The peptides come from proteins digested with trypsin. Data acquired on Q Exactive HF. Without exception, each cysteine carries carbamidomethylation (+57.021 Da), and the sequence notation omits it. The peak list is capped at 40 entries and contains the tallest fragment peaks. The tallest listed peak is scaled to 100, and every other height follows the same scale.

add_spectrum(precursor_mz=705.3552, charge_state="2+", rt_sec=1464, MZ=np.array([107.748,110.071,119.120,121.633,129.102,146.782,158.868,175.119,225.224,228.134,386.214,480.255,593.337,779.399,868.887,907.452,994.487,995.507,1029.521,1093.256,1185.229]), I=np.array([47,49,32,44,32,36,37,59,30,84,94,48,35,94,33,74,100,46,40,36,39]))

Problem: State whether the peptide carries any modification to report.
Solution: No modification to report.

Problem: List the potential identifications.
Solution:
* INSTSQGEIAYAR - 99%

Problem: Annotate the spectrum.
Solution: y1 at 175.119, b2 at 228.134, y4 at 480.255, y5 at 593.337, y7 at 779.399, y8 at 907.452, y9 at 994.487

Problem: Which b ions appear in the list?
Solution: b2.

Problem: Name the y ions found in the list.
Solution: y1, y4, y5, y7, y8 and y9.

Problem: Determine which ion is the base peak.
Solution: That peak, m/z 994.487, is y9: the last 9 residues (SQGEIAYAR), charge 1+.

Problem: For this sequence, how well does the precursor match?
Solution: From the calculated m/z, 705.3546, an error of +0.8 ppm follows.